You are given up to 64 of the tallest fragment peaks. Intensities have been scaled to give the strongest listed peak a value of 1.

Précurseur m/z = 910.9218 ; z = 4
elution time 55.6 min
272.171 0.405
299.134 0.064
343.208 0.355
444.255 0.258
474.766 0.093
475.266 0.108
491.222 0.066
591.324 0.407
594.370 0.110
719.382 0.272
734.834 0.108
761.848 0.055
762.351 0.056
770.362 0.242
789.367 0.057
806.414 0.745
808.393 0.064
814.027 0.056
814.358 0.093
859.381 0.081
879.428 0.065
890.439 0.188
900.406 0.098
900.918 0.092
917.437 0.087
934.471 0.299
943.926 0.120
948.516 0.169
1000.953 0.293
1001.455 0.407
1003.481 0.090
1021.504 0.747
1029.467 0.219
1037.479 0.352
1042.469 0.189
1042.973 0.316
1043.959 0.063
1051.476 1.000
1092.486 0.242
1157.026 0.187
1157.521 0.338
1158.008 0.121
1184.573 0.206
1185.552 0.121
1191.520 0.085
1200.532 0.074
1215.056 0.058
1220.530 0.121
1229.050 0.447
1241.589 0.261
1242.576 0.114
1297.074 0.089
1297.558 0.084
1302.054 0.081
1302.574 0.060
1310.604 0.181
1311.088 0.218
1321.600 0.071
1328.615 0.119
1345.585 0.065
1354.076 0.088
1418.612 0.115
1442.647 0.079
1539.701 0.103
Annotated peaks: [(272.17, "y(2)"), (343.21, "y(3)"), (444.26, "y(4)"), (591.32, "y(5)"), (719.38, "y(6)"), (806.41, "y(7)"), (934.47, "y(8)"), (1021.50, "y(9)"), (1184.57, "y(10)"), (1241.59, "y(11)"), (1328.62, "y(12)"), (1539.70, "y(14)"), (770.36, "y(14)^2+"), (1092.49, "b(11)"), (734.83, "b(14)^2+"), (900.41, "b(17)^2+"), (943.93, "b(18)^2+"), (1000.95, "b(19)^2+"), (1051.48, "b(20)^2+"), (1157.03, "b(22)^2+"), (1200.53, "b(23)^2+"), (1229.05, "b(24)^2+"), (917.44, "y(8)-NH3"), (761.85, "y(14)-NH3^2+"), (1029.47, "y(19)-H2O^2+"), (1042.47, "b(20)-H2O^2+"), (1042.97, "b(20)-NH3^2+"), (1220.53, "b(24)-NH3^2+"), (1302.05, "b(25)-NH3^2+"), (1345.59, "b(26)-NH3^2+"), (299.13, "int PNS"), (491.22, "int QSQF"), (762.35, "y(14)-NH3^2+ M+1"), (1001.46, "b(19)^2+ M+1"), (1157.52, "b(22)^2+ M+1")]
Top hit: GPANGFRGGYDGYRPSFSNTPNSGYSQSQFTAPR, probability 99%
Error: +1.8 ppm
Matched intensity: 74%
Backbone bonds with an ion: 17 of 33
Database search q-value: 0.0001
From protein: Caprin-1 (Caprin1, Q60865)
Location: 625-658
Taxon: Mus musculus
Stretches of unproven order: G1-D11, G12-R14, P15-F17, P21-N22, P33-R34

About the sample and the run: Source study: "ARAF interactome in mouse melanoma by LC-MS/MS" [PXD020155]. This sample is of Mus musculus origin. Sample conditions: strain: NRAS-mutated mouse melanoma cells; material: cultured melanoma cells; medium: HAM F-12 with 10% fetal bovine serum; extract: anti-ARAF immunoprecipitation, on-bead tryptic digest. The sample was digested using trypsin. Measured on Q Exactive HF-X (HCD).